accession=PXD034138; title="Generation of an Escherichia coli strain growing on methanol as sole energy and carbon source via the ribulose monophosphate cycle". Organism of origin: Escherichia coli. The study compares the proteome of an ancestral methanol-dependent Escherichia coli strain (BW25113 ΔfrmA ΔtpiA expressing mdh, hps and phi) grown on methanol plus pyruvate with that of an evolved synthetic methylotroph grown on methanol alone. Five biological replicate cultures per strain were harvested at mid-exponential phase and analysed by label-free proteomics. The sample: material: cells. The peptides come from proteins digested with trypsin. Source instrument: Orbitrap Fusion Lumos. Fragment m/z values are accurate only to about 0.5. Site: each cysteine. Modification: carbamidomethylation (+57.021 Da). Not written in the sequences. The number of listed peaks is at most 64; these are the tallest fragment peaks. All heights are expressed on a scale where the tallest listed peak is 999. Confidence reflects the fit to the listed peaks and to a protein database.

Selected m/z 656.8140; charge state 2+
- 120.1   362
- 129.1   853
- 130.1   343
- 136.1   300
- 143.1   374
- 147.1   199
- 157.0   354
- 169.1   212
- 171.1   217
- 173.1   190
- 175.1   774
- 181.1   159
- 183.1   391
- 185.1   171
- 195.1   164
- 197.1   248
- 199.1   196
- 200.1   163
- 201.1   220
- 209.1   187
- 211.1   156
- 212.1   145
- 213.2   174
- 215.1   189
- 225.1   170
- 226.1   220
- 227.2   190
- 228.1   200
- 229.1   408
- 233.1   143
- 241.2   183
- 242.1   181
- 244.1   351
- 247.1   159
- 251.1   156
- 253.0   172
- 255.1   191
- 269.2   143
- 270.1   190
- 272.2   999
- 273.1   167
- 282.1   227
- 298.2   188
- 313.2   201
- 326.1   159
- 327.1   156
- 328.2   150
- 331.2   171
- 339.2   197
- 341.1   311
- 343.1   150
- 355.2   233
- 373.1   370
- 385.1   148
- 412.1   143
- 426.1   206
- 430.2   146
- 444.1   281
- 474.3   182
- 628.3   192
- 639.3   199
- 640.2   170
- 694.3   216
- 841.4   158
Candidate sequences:
1. EENVFVMTTSR: good, 95%
PTMs: none; Chemical formula: C55H89N15O20S; Intensity explained: 20%; Cleavages seen: 5 of 10; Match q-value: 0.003; Stretches of unproven order: E1-N3, M7-S10
Fragment assignments: 175.1 [y1+], 373.1 [b3+], 120.1 [imm F], 157.0 [y1-H2O+], 444.1 [a4+], 355.2 [b3-H2O+], 694.3 [y6+], 298.2 [y5++], 241.2 [b2-H2O+], 841.4 [y7+]